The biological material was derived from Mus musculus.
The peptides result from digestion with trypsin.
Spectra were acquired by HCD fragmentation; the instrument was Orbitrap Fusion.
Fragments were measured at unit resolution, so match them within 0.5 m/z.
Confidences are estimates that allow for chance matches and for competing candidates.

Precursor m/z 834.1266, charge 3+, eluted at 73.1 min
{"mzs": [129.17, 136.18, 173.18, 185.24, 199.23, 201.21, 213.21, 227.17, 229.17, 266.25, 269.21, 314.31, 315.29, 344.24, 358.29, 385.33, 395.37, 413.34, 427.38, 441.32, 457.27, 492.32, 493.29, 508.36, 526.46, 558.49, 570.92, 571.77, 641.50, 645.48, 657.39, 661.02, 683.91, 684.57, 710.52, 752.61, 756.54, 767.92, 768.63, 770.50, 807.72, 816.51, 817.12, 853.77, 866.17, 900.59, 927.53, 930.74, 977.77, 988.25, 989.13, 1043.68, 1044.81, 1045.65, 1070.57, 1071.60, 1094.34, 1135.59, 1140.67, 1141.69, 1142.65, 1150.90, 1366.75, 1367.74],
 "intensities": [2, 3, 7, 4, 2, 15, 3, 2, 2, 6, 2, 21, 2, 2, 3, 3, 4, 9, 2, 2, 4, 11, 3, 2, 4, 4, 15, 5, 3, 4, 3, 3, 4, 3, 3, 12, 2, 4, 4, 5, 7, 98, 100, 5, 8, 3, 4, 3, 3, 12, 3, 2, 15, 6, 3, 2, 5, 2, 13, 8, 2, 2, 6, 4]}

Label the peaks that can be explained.
558.49 y5, 645.48 y6 +S, 1043.68 y10, 1140.67 y11 +P, 570.92 y11++, 1366.75 y13 +PE, 683.91 y13++, 767.92 y15++ +PA, 816.51 y16++ +P, 866.17 y17++ +V, 930.74 y18++ +E, 988.25 y19++ +D, 1044.81 y20++ +L, 1094.34 y21++ +V, 1150.90 y22++ +L, 201.21 b2 +SL, 314.31 b3 +L, 413.34 b4 +V, 526.46 b5 +L, 641.50 b6 +D, 770.50 b7 +E, 129.17 y1-H2O, 395.37 b4-H2O, 508.36 b5-H2O, 752.61 b7-H2O, 173.18 a2, 385.33 a4, 1367.74 y13 M+1

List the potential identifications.
SLLVLDEVPPAPEPPTSISPASRK - confident, 99%

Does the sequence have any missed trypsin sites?
The sequence shows 1: after R23.